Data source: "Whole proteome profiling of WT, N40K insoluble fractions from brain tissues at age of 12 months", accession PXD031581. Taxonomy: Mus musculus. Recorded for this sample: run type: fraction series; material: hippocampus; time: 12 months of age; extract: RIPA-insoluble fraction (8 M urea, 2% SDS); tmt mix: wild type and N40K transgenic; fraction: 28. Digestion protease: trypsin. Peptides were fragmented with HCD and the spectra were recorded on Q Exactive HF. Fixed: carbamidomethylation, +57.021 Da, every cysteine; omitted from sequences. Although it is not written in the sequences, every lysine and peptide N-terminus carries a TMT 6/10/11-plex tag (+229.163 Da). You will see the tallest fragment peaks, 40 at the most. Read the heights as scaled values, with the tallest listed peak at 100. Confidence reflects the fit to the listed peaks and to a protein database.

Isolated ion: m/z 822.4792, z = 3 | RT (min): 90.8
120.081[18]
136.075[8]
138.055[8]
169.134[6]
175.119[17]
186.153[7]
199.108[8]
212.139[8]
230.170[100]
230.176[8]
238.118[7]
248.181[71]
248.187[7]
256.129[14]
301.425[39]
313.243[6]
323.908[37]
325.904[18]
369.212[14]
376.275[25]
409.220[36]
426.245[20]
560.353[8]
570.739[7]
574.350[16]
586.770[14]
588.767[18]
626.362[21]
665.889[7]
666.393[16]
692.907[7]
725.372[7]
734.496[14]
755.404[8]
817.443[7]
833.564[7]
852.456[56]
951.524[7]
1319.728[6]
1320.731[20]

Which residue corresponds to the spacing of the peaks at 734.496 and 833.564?
It works out to 99.068, which fits valine (V) (residue mass 99.068).

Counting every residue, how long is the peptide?
Number of residues: 19.

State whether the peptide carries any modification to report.
Negative.

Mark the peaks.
[(120.081, "F immonium"), (175.119, "y1+"), (230.170, "cleaved tag"), (238.118, "PSA-H2O internal"), (256.129, "PSA internal"), (369.212, "PSAL internal"), (409.220, "y4-NH3+"), (426.245, "y4+"), (626.362, "y6+"), (665.889, "b8++"), (734.496, "b2+"), (755.404, "y7+"), (833.564, "b3+"), (852.456, "y8+"), (951.524, "y9+"), (1319.728, "y13+")]

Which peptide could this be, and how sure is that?
1) FKVPSEPSALVPELSPGPR, probability 99%

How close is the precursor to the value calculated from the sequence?
A theoretical m/z of 822.4771 puts the error at +2.5 ppm.